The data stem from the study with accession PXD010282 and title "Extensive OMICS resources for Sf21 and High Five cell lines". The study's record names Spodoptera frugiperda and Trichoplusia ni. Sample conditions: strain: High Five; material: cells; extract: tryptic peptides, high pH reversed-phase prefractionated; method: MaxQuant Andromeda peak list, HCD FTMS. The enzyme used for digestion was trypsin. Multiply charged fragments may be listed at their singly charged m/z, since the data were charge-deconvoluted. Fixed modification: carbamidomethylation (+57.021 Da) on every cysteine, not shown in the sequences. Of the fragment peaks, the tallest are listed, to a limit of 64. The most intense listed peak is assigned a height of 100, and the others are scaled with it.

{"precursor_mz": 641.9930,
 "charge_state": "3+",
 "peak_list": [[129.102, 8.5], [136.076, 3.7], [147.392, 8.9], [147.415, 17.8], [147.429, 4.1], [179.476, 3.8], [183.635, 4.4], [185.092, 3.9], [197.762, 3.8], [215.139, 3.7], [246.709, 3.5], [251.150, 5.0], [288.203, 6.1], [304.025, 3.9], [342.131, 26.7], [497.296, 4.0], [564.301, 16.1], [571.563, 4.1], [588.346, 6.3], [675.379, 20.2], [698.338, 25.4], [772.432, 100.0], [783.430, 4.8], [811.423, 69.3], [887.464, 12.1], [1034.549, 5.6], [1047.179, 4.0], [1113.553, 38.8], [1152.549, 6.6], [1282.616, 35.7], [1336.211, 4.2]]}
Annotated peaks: 129.102: y1-H2O | 185.092: int(PS) | 342.131: int(PED) | 588.346: y5 | 675.379: y6 | 698.338: b6 | 772.432: y7 | 783.430: a7 | 811.423: b7 | 887.464: y8 | 1113.553: y10 | 1152.549: b10
Sequence: KPDDLEIPEDPSTSRPK [90%]
Modified residues: none | Monoisotopic mass: 1922.9585 Da | Mass error: -0.7 ppm | Intensity explained: 69% | Bond coverage: 6 of 16 | Source protein: Uncharacterized protein LOC113504087 (LOC113504087, A0A7E5WMS7) | Residues: 175-191 | Protein's organism: Trichoplusia ni | Precursor neutral mass: 1922.957 Da | Residues whose order the peaks leave open: K1-E6, P8-E9, T13-K17